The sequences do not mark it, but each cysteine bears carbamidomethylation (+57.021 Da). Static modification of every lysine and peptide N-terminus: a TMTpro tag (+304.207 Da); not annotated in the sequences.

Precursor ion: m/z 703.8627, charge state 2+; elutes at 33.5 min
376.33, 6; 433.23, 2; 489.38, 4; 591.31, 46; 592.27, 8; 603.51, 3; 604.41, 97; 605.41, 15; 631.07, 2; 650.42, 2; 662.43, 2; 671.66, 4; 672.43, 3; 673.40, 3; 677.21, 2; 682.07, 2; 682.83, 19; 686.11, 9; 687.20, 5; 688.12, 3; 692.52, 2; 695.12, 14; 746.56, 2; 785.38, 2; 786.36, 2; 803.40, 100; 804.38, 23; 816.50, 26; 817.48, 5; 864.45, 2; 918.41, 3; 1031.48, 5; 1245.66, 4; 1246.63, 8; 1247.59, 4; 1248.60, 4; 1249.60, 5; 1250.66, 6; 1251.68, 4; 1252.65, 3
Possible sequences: {"ALDPDSGANSR": "95%"}
Mods: only the fixed ones
Elemental formula: C51[13C]7H96N16[15N]2O22
Calculated mass: 1405.7122 Da
Mass error: -1.0 ppm
Protein: Protocadherin-16 (Dchs1, D4ACX8)
Protein's organism: Rattus norvegicus
Neutral mass: 1405.711 Da
Order taken from the database: A1-L2, P4-D5, S6-R11
Peaks accounted for: [(489.38, "b2"), (591.31, "y6"), (592.27, "y6 iso1"), (604.41, "b3"), (605.41, "b3 iso1"), (673.40, "a4"), (695.12, "prec-H2O²⁺"), (785.38, "y8-H2O"), (786.36, "y8-NH3"), (803.40, "y8"), (804.38, "y8 iso1"), (816.50, "b5"), (817.48, "b5 iso1"), (918.41, "y9")]

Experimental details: Species: Rattus norvegicus. Trypsin digestion, TMTpro 16-plex labelling, high pH reversed-phase fractionation (20 fractions), optional TiO2/FeNTA phosphopeptide enrichment, nano-LC-MS/MS on Orbitrap Fusion Lumos. Recorded for this sample: material: neurointermediate lobe of pituitary; strain: Sprague Dawley; fraction: 12. Proteolysis was carried out with trypsin. MS instrument: Orbitrap Fusion Lumos | fragmentation: CID. Fragments were measured at unit resolution, so match them within 0.5 m/z.